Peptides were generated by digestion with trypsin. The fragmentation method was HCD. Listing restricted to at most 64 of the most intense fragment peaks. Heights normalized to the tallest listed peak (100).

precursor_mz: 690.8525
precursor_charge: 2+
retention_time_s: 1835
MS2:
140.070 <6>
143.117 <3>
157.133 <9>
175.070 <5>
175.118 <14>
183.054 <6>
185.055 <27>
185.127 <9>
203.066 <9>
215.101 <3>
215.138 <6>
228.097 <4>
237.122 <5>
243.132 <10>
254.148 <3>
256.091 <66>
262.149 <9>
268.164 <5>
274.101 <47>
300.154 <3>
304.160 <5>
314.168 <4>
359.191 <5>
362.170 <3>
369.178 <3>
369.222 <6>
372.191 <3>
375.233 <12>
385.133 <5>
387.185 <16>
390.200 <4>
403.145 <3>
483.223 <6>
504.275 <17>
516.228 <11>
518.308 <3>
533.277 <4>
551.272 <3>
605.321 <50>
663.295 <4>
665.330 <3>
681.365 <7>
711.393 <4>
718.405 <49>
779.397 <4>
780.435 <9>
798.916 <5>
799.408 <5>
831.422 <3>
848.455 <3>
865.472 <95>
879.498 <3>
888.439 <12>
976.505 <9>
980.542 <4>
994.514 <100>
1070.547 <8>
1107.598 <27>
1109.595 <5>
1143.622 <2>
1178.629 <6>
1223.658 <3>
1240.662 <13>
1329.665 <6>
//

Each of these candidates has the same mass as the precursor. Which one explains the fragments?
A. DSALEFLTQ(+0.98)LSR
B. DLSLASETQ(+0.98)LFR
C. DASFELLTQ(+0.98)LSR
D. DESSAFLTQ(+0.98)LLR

A, namely DSALEFLTQ(+0.98)LSR.

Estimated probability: 99%
Fragment annotation: internal AL-CO 157.133, a2 175.070, y1 175.118, b2-H2O 185.055, internal AL 185.127, b2 203.066, internal LT 215.138, internal LE 243.132, b3-H2O 256.091, y2 262.149, b3 274.101, internal ALE 314.168, a4 359.191, b4-H2O 369.178, internal LEF-H2O 372.191, y3 375.233, b4 387.185, internal LEF 390.200, y4 504.275, b5 516.228, y5 605.321, b6 663.295, y6 718.405, y7 865.472, y8-H2O 976.505, y8 994.514, y9 1107.598, y10 1178.629